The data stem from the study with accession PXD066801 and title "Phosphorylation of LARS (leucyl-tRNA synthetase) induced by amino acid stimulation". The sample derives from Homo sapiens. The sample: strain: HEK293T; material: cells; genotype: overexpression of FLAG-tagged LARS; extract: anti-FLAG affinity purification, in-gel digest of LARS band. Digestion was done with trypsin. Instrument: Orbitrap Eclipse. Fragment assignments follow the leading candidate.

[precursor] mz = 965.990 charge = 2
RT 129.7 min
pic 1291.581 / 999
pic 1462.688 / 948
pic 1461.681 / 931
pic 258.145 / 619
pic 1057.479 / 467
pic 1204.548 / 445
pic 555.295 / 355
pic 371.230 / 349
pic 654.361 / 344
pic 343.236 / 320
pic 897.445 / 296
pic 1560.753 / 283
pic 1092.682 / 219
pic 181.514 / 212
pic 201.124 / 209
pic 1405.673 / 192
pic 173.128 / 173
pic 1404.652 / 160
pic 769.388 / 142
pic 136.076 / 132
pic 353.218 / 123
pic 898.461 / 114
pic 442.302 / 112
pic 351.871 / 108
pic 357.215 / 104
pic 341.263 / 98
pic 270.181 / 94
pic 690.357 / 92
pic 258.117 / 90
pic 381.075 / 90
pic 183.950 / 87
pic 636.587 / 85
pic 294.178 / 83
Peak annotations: 294.18 y2 +FK; 555.30 y5 +GGF; 654.36 y6 +V; 769.39 y7 +D; 897.45 y9 +GA; 1057.48 y10 +C(cam); 1204.55 y11 +F; 1291.58 y12 +S; 1404.65 y13 +L; 1461.68 y14 +G; 1560.75 y15 +V; 201.12 b2 +SL; 258.15 b3 +G; 371.23 b4 +L; 353.22 b4-H2O; 173.13 a2; 343.24 a4; 270.18 internal-GLV; 357.22 internal-VGLS; 1462.69 y14 13C
Best hit: SLGLVGLSFC(cam)GADVGGFFK
Match probability: 99%
Modifications: carbamidomethylation on C10 | Matched intensity: 82% | Cleavages seen: 13 of 18 | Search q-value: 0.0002 | Protein: Neutral alpha-glucosidase AB (GANAB, Q14697) | Residues: 635-653 | Residues whose order the peaks leave open: S1-L2, G11-A12, G15-F17, F18-K19